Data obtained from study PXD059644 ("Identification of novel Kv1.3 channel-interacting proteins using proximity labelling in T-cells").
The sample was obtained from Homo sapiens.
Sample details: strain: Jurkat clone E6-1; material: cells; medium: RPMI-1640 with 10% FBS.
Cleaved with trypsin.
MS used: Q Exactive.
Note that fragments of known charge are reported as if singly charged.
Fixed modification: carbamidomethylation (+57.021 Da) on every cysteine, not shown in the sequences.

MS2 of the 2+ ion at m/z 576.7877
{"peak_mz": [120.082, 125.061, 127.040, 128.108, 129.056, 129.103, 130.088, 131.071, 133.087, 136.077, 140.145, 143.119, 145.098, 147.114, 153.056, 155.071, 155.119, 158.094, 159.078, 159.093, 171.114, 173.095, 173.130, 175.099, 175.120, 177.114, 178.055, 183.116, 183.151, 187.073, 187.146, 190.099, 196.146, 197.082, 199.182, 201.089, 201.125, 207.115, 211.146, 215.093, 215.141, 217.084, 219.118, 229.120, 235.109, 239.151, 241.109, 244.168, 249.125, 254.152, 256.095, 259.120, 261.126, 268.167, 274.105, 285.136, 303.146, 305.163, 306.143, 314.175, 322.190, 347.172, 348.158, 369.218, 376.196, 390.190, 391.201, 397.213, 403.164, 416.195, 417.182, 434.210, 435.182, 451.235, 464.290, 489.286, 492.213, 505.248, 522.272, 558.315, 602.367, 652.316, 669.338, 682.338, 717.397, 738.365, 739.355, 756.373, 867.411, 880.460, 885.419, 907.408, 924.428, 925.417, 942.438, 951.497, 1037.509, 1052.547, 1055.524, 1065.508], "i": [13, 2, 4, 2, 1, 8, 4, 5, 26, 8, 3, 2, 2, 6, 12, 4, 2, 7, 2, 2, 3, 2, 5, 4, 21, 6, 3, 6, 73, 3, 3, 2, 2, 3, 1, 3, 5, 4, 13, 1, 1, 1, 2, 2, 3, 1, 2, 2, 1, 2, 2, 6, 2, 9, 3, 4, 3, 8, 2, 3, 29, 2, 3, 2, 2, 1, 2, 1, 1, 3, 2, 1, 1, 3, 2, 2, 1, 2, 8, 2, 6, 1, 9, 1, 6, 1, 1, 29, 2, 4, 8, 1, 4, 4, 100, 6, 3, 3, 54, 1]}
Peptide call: PLGESFAEFR, confident, 99%
Chemical formula: C53H77N13O16
Intensity explained: 67%
Cleavages seen: 9 of 9
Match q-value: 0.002
Source protein: Synergin gamma (SYNRG, Q9UMZ2)
Position in protein: 553-562
Species: Homo sapiens
Residues the ladder does not order: none
Interpreted peaks:
mz,ion
942.44,y8
183.15,a2
1055.52,y9
756.37,y6
322.19,y2
175.12,y1
120.08,imm(F)
211.15,b2
268.17,b3
669.34,y5
885.42,y7
305.16,y2-NH3
522.27,y4
158.09,y1-NH3
925.42,y8-NH3
924.43,y8-H2O
207.12,internal SF-CO
274.11,internal GES
348.16,internal FAE
235.11,internal SF
451.24,y3
1037.51,y9-H2O
187.07,internal GE
201.09,internal AE
171.11,internal LG
256.10,internal GES-H2O
143.12,internal LG-CO
505.25,y4-NH3
867.41,y7-H2O
159.08,internal GE-CO
369.22,a4
173.10,internal AE-CO
397.21,b4
738.37,y6-H2O
434.21,y3-NH3
652.32,y5-NH3
217.08,internal ES